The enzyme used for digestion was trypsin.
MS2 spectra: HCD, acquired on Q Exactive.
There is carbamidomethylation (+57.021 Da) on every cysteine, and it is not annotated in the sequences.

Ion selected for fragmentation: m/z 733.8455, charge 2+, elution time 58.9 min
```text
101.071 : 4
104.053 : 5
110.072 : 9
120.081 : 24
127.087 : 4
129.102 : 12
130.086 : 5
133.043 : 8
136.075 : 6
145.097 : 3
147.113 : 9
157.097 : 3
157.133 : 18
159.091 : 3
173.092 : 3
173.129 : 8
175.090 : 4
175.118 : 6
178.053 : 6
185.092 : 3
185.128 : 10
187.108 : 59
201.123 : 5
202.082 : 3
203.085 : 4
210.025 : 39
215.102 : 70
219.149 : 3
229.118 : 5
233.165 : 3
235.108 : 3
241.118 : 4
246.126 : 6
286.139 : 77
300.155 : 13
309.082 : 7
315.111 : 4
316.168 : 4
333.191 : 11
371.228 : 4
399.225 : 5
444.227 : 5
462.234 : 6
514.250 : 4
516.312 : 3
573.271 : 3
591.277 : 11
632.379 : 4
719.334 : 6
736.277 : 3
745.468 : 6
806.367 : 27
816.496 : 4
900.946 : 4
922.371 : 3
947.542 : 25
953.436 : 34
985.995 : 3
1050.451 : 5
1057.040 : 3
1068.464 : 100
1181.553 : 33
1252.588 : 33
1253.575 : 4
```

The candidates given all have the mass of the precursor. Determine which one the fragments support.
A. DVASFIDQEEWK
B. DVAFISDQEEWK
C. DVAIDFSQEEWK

C. Count of matched b and y ions: 9 for A, 9 for B and 14 for C.

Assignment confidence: 0.99
Identified fragments: 101.071 immonium Q, 120.081 immonium F, 129.102 y(1)-18, 130.086 y(1)-17, 147.113 y(1), 157.133 int(AI-28), 159.091 immonium W, 185.128 int(AI), 187.108 a(2), 201.123 int(ID-28), 215.102 b(2), 229.118 int(ID), 235.108 int(FS), 286.139 b(3), 300.155 int(AID), 316.168 y(2)-17, 333.191 y(2), 371.228 a(4), 399.225 b(4), 444.227 y(3)-18, 462.234 y(3), 514.250 b(5), 573.271 y(4)-18, 591.277 y(4), 719.334 y(5), 806.367 y(6), 953.436 y(7), 1050.451 y(8)-18, 1068.464 y(8), 1181.553 y(9), 1252.588 y(10)